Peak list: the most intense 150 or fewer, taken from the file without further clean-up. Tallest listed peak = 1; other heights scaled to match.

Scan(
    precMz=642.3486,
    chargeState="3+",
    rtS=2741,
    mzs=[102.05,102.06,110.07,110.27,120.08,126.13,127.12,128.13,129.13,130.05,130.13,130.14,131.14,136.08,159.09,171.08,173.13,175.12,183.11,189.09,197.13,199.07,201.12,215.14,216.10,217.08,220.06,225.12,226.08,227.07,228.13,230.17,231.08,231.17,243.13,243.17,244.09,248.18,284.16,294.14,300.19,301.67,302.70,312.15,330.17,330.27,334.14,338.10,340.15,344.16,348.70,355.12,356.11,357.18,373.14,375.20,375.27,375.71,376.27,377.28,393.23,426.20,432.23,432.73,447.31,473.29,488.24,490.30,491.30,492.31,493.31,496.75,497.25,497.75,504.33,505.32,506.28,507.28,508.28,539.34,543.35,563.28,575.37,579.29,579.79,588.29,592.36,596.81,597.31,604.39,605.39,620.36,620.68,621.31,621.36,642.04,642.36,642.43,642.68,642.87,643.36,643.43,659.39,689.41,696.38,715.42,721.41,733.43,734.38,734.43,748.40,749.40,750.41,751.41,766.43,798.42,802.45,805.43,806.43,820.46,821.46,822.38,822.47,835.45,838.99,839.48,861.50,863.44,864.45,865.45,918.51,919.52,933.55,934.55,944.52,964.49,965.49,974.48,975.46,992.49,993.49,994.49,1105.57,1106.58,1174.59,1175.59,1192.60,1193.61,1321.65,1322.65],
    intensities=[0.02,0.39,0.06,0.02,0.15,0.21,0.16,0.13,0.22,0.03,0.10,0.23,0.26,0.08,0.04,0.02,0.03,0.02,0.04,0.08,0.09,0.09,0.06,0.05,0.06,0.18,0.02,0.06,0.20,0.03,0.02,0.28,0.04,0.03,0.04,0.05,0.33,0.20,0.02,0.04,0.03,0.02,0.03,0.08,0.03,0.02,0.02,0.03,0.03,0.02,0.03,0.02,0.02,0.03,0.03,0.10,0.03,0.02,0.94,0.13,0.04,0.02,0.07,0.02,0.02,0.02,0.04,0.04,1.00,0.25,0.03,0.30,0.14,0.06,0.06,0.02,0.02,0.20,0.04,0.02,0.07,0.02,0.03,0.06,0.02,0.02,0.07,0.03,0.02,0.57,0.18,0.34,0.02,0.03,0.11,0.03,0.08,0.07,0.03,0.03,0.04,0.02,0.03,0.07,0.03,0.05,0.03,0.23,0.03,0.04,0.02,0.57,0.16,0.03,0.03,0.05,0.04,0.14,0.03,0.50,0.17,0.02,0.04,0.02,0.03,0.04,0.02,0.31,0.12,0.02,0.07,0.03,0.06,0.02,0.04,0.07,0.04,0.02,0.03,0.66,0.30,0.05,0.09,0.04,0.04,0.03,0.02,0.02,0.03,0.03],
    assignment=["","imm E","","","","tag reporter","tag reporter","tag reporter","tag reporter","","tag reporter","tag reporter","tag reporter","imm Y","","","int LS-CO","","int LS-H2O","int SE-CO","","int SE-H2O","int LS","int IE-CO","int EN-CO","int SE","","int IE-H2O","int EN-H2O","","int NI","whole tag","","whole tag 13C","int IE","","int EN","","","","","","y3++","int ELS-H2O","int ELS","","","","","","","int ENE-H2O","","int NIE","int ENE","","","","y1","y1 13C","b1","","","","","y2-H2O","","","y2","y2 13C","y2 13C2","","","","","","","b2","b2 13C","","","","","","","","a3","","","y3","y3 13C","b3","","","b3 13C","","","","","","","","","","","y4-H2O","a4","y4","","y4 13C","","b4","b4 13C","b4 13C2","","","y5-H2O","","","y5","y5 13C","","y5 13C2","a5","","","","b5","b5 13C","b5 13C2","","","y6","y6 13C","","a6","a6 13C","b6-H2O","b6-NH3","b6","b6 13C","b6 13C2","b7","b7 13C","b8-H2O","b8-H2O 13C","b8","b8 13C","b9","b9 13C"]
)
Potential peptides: {"(tmt)-YNIENELSELDK(tmt)": 0.99}
Modifications: a TMT 6/10/11-plex tag on the N-terminus and a TMT 6/10/11-plex tag on K12 | Elemental formula: C79[13C]8H139N17[15N]2O29 | Theoretical neutral mass: 1924.0195 Da | Cleavages seen: 11 of 11 | Source protein: ATP synthase subunit b (atpF, A0A6P1ZK30) | Protein's organism: Oceanidesulfovibrio marinus | Observed mass: 1924.024 Da | Order taken from the database: none

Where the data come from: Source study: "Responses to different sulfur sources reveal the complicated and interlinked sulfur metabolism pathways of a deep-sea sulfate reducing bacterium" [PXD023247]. The analysed material came from Oceanidesulfovibrio marinus. Experimental condition: run type: fraction series; strain: CS1; material: cells. Digestion: trypsin. Peptides were fragmented with HCD and the spectra were recorded on Q Exactive Plus.